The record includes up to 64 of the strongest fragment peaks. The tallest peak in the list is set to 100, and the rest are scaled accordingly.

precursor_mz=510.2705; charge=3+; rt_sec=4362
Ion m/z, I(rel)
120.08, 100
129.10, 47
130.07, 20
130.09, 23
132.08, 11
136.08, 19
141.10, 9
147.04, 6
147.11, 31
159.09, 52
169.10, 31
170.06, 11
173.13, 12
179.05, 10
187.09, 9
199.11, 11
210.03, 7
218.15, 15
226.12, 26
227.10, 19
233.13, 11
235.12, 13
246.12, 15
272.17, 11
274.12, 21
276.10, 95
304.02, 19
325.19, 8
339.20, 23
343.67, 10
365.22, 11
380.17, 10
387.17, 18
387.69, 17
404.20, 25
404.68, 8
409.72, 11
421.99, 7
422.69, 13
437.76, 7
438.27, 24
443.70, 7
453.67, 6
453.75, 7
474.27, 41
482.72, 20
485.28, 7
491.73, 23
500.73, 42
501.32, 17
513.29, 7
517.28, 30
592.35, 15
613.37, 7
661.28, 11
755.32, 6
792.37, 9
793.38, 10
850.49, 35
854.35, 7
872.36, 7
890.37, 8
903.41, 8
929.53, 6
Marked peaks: y1 +C[Carbamidomethyl] 179.05 | y2 +P 276.10 | y3 +K 404.20 | y4 +I 517.28 | b3 +VPQ 325.19 | b4 +L 438.27 | b6 +PG 592.35 | y3-NH3 387.17 | y5-NH3++ 343.67 | int PQL 339.20 | immonium F 120.08 | immonium W 159.09
Assignment: VPQLPGFSWIKPC[Carbamidomethyl]
Confidence: firm
Alternative assignments: -
PTMs: carbamidomethylation on C13 | Precursor error: -0.7 ppm | Bonds covered: 7 of 12 | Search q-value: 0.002 | Source protein: Arginase-2, mitochondrial (ARG2, P78540) | Position in protein: 175-187 | Organism: Homo sapiens | Observed mass: 1527.790 Da | Order not fixed by the main ion series: V1-Q3, P5-G6, F7-W9

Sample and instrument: Species of origin: Homo sapiens. Sample conditions: material: oocyte (single cell); time: germinal vesicle stage; treatment: none (immature). The proteins underwent trypsin digestion. Note that the data were acquired on Q Exactive HF with HCD fragmentation.